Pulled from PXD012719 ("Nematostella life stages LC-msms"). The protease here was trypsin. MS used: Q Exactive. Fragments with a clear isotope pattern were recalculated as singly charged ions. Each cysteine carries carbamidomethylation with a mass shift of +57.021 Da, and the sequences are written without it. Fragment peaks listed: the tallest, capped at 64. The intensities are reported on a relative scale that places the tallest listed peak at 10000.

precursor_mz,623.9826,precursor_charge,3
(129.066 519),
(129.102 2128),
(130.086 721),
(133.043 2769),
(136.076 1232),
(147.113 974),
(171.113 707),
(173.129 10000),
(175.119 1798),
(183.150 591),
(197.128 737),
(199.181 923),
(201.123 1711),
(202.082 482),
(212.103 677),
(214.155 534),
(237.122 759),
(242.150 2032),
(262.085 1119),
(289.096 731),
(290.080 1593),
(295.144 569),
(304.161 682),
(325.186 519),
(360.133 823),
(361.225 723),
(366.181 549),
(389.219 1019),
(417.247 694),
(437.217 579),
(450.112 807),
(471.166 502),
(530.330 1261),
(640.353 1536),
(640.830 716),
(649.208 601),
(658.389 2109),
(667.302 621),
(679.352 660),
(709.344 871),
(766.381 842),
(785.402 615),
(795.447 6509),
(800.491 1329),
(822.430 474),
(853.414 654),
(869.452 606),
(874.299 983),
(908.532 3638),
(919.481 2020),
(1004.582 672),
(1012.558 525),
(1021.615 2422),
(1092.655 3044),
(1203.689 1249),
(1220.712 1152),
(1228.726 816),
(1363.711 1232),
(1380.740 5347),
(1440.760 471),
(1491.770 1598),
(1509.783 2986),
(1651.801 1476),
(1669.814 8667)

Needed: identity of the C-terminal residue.
R, that is, arginine.

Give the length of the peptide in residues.
It contains 15 residues.

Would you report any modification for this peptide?
No modification to report.

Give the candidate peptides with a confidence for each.
- SLCECQALLHQLIER (confidence 99%)

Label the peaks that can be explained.
133.043,Imm-C(cam)
173.129,a2
175.119,y1
201.123,b2
214.155,int. QL-28
242.150,int. QL
262.085,int. CE-28
289.096,int. CQ
290.080,int. CE
304.161,y2
360.133,int. CQA
389.219,y6-18^2
417.247,y3
450.112,int. CEC
530.330,y4
658.389,y5
795.447,y6
908.532,y7
1004.582,y8-17
1021.615,y8
1092.655,y9
1203.689,y10-17
1220.712,y10
1363.711,y11-17
1380.740,y11
1491.770,y12-18
1509.783,y12
1651.801,y13-18
1669.814,y13

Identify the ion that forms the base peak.
The ion a2 accounts for m/z 173.129: the first 2 residues (SL), charge 1+, minus CO.

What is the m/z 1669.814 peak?
Peak at m/z 1669.814, assigned y13: the last 13 residues (CECQALLHQLIER), charge 1+.

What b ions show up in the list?
b2.